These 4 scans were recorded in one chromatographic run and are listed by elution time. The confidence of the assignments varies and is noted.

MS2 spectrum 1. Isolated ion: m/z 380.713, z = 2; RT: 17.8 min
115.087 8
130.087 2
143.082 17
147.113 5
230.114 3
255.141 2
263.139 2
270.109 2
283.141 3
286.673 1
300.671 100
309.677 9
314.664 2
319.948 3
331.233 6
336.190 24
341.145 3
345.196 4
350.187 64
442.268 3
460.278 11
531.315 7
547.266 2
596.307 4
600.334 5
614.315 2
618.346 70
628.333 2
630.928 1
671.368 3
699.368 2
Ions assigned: y1 = 147.113, y3 = 331.233, y4 = 460.278, y5 = 531.315, y6 = 618.346, y6++ = 309.677, y7++ = 345.196, b2 = 143.082, b3 = 230.114, b7 = 614.315, y1-NH3 = 130.087, y4-H2O = 442.268, y6-H2O = 600.334, y6-H2O++ = 300.671, y7-H2O = 671.368, y7-H2O++ = 336.190, b4-H2O = 283.141, b7-H2O = 596.307, a2 = 115.087
Suggested sequence: AASAEAIK
Match confidence: 99%
Other possibilities: nothing close

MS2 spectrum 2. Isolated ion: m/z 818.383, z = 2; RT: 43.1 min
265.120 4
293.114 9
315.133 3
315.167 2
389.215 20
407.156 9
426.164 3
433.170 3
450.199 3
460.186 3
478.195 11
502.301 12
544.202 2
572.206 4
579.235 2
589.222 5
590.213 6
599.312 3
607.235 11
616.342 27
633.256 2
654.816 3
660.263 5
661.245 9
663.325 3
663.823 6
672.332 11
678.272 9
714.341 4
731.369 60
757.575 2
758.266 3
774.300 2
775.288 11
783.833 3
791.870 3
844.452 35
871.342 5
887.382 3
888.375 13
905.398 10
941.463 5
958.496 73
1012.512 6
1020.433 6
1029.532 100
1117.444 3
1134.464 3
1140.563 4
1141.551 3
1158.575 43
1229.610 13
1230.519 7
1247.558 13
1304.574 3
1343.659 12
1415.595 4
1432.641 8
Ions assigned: no assignments
Suggested sequence: none found

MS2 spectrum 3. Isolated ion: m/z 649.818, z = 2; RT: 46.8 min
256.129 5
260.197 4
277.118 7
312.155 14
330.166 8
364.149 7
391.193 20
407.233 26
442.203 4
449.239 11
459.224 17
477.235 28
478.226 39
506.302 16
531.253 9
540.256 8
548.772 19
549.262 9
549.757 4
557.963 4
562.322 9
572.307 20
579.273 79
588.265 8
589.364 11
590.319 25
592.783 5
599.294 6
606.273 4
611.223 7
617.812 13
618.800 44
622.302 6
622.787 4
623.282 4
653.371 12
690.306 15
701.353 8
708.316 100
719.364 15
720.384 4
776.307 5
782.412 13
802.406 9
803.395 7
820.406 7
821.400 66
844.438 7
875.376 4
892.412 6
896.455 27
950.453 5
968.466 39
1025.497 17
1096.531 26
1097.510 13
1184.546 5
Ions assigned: y3 = 391.193, y4 = 478.226, y5 = 579.273, y6 = 708.316, y7 = 821.400, y8 = 968.466, y9 = 1097.510, y9++ = 549.262, y10 = 1184.546, b3 = 330.166, b4 = 477.235, b5 = 590.319, b6 = 719.364, b7 = 820.406, y6-H2O = 690.306, y7-H2O = 803.395, y8-H2O = 950.453, y9-H2O++ = 540.256, b3-H2O = 312.155, b4-H2O = 459.224, b5-H2O = 572.307, b6-H2O = 701.353, b7-H2O = 802.406, a4 = 449.239, a5 = 562.322, int. EF = 277.118, int. SEF = 364.149
Suggested sequence: LSEFLETSTDR at M+1
Match confidence: 99%
Other possibilities: nothing close

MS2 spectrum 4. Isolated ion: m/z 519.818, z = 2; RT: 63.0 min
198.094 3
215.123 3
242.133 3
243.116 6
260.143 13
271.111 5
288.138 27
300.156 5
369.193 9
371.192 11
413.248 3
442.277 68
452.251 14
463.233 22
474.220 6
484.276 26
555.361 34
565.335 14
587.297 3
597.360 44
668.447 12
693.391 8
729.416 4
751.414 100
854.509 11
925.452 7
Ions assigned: y4 = 442.277, y5 = 555.361, y6 = 668.447, y8 = 854.509, b3 = 300.156, b4 = 371.192, b5 = 484.276, b6 = 597.360
Suggested sequence: AIDALIPVGR[+14.0157]
Match confidence: 85%
Other possibilities: other - 15%

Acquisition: Proteins were cut into peptides with trypsin. These are CID spectra acquired on Orbitrap Fusion Lumos.